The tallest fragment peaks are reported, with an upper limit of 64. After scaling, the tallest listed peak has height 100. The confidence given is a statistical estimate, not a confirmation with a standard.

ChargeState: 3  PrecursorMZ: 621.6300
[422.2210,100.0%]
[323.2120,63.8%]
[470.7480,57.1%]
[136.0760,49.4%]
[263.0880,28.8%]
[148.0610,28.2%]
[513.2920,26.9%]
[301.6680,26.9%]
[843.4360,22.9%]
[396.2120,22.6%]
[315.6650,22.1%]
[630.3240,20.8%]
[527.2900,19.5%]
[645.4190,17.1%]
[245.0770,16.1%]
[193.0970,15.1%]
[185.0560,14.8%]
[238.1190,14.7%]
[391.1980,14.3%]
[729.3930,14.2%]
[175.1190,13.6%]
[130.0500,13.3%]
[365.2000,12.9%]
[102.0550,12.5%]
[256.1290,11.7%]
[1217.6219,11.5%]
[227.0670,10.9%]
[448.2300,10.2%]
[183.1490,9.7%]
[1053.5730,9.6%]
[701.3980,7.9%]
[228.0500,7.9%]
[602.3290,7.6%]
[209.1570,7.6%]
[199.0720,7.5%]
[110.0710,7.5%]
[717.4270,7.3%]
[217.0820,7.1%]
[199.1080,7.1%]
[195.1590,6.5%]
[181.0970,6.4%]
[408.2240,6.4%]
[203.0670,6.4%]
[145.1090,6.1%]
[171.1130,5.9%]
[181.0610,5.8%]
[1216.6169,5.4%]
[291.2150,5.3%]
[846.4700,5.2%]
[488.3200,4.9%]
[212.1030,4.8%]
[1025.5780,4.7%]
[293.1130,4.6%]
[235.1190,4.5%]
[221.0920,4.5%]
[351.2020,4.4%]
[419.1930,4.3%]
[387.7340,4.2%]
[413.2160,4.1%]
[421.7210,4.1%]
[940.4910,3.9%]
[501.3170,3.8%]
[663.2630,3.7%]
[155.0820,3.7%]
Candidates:
1) (itraq4)-HNPHVNPLPTGYEDE - confident, 99%
PTMs: an iTRAQ 4-plex tag on the N-terminus | Calculated mass: 1861.8717 Da | Explained intensity: 65% | Bonds covered: 8 of 14 | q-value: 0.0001 | Neutral mass: 1861.868 Da | Order taken from the database: H1-N2, P3-H4, P9-E13
Marked peaks:
y1: 148.0610
y2: 263.0880
b2: 396.2120
b4: 630.3240
b4++: 315.6650
b5: 729.3930
b5++: 365.2000
b6: 843.4360
b6++: 422.2210
b7: 940.4910
b7++: 470.7480
b8: 1053.5730
b8++: 527.2900
y1-H2O: 130.0500
y2-H2O: 245.0770
b6-H2O++: 413.2160
a4: 602.3290
a5: 701.3980
a8: 1025.5780
internal-PT-CO: 171.1130
internal-PT-H2O: 181.0970
internal-GY-CO: 193.0970
internal-PT: 199.1080
internal-NP: 212.1030
internal-GY: 221.0920
internal-PH: 235.1190
internal-PTG-H2O: 238.1190
internal-PTG: 256.1290
internal-YE: 293.1130
internal-PTGY: 419.1930
internal-NPHV: 448.2300
internal-PTGYED: 663.2630
imm(E): 102.0550
imm(H): 110.0710
imm(Y): 136.0760
intact tag: 145.1090

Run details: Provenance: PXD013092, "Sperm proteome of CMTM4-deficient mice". The analysed material came from Mus musculus. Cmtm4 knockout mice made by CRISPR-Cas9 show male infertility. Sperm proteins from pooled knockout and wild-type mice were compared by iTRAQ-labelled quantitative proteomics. Recorded for this sample: material: sperm; itraq mix: Cmtm4 knockout and wild type. Protease used: trypsin. Instrument of acquisition: Q Exactive.